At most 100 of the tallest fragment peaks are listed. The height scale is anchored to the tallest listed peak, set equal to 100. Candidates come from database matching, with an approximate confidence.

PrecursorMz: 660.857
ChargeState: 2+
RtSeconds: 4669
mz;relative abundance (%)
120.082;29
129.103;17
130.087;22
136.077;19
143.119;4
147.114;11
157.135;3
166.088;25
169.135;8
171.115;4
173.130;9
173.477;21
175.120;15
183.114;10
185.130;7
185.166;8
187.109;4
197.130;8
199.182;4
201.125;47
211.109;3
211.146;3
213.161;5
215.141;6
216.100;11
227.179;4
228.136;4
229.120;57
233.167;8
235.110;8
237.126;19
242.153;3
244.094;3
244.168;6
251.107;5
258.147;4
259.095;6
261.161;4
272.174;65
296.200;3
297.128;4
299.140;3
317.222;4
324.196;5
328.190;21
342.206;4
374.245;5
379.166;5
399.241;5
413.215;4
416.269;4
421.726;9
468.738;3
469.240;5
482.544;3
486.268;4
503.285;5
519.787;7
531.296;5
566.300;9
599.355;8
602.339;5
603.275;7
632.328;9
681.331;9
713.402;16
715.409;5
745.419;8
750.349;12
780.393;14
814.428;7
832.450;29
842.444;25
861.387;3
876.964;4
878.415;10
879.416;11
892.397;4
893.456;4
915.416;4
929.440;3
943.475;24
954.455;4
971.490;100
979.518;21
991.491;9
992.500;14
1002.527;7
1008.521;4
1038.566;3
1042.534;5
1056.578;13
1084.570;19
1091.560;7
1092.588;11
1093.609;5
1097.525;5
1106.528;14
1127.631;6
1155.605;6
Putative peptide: EVIFSLEEGAVK (confidence 0.99)
Mods: none; Elemental formula: C60H97N13O20; Theoretical neutral mass: 1319.6973 Da; Order not shown by the fragments: E1-V2, A10-V11
Annotation: 229.120: b2 | 201.125: a2 | 832.450: y8 | 120.082: Imm-F | 130.087: y1-NH3 | 979.518: y9 | 129.103: y1-H2O | 147.114: y1 | 1092.588: y10 | 632.328: y6 | 745.419: y7 | 814.428: y8-H2O | 324.196: b3-H2O | 374.245: y4 | 503.285: y5 | 486.268: y5-NH3 | 228.136: internal GAV | 342.206: b3 | 317.222: y3 | 211.109: b2-H2O

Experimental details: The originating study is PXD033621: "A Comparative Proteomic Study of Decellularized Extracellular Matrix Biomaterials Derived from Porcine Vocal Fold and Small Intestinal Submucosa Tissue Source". The origin of the sample is Sus scrofa. Sample details: material: small intestinal submucosa; treatment: decellularized (commercial). The proteins underwent trypsin digestion. These spectra were measured on Orbitrap Fusion.